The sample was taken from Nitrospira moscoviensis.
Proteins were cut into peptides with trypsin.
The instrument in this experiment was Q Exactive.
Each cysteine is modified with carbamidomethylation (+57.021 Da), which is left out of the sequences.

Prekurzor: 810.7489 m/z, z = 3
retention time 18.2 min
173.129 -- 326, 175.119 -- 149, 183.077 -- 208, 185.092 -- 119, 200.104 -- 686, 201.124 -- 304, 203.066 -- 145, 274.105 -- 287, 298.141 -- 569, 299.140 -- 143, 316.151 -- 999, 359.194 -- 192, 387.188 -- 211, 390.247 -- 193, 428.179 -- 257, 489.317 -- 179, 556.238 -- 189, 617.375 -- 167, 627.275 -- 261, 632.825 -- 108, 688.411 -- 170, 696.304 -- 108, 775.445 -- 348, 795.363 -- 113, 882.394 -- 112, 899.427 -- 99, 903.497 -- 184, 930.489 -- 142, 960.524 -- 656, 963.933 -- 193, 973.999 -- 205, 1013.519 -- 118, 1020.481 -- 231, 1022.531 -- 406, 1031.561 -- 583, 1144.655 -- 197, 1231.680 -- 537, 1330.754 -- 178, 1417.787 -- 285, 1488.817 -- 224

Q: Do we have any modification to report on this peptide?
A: No modification to report.

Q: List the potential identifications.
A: {"ISDAPSGGEQASVSLAGQSAQVSRK": "secure, 99%"}

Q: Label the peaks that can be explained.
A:
| m/z | ion |
|---|---|
| 316.151 | b3 |
| 200.104 | int. QA |
| 960.524 | y9 |
| 1031.561 | y10 |
| 298.141 | b3-H2O |
| 1231.680 | y12 |
| 1022.531 | y21^2 |
| 775.445 | y7 |
| 173.129 | a2 |
| 201.124 | b2 |
| 274.105 | int. SDA |
| 1417.787 | y14 |
| 428.179 | int. PSGGE |
| 1488.817 | y15 |
| 387.188 | b4 |
| 973.999 | y20^2 |
| 1144.655 | y11 |
| 390.247 | y3 |
| 359.194 | a4 |
| 556.238 | int. PSGGEQ |
| 903.497 | y8 |
| 489.317 | y4 |
| 1330.754 | y13 |
| 688.411 | y6 |
| 617.375 | y5 |
| 203.066 | int. SD |
| 930.489 | y19^2 |
| 185.092 | int. PS |
| 1013.519 | y21-H2O^2 |